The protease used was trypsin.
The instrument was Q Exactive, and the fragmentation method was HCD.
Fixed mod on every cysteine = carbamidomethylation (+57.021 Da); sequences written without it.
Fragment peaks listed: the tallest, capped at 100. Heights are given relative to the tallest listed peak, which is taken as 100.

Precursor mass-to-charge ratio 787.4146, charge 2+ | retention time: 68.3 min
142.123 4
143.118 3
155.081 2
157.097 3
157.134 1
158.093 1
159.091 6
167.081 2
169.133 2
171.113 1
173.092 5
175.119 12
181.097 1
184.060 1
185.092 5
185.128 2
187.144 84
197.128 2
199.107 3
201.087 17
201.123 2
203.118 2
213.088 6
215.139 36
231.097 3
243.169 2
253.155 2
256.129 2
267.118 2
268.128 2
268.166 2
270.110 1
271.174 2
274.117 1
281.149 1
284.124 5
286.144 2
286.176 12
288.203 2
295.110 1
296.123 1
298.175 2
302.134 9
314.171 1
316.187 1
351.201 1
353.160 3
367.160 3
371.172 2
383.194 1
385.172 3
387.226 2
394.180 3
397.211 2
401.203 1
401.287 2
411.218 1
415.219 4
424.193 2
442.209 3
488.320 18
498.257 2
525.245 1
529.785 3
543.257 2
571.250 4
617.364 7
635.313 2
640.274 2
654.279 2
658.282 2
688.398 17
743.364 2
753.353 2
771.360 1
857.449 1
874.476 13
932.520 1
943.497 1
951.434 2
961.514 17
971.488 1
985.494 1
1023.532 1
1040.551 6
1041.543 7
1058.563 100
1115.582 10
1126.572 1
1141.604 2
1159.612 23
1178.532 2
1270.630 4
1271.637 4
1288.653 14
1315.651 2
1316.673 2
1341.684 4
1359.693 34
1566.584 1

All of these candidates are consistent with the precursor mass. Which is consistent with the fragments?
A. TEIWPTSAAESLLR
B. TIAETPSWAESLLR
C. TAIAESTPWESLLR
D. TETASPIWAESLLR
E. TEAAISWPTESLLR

Choose B, TIAETPSWAESLLR. Tally of matched b and y ions: 7 for A, 16 for B, 8 for C, 8 for D and 7 for E.

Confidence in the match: 99%
Annotated peaks: 157.097 internal-PS-CO, 157.134 internal-IA-CO, 158.093 y(1)-NH3, 159.091 imm(W), 167.081 internal-PS-H2O, 171.113 internal-TP-CO, 173.092 internal-AE-CO, 175.119 y(1), 181.097 internal-TP-H2O, 185.092 internal-PS, 185.128 internal-IA, 187.144 a(2), 197.128 b(2)-H2O, 199.107 internal-TP, 201.087 internal-AE, 201.123 internal-SL, 213.088 internal-ET-H2O, 215.139 b(2), 231.097 internal-ET, 268.166 b(3)-H2O, 271.174 y(2)-NH3, 274.117 internal-SW, 284.124 internal-AET-H2O, 286.176 b(3), 288.203 y(2), 302.134 internal-AET, 314.171 internal-IAE, 353.160 internal-PSW-H2O, 371.172 internal-PSW, 387.226 a(4), 397.211 b(4)-H2O, 401.203 internal-AESL, 401.287 y(3), 415.219 b(4), 442.209 internal-PSWA, 488.320 y(4), 498.257 b(5)-H2O, 529.785 y(9)²⁺, 571.250 internal-PSWAE, 617.364 y(5), 658.282 internal-PSWAES, 688.398 y(6), 857.449 y(7)-NH3, 874.476 y(7), 943.497 y(8)-H2O, 961.514 y(8), 1040.551 y(9)-H2O, 1041.543 y(9)-NH3, 1058.563 y(9), 1141.604 y(10)-H2O, 1159.612 y(10), 1271.637 y(11)-NH3, 1288.653 y(11), 1341.684 y(12)-H2O, 1359.693 y(12)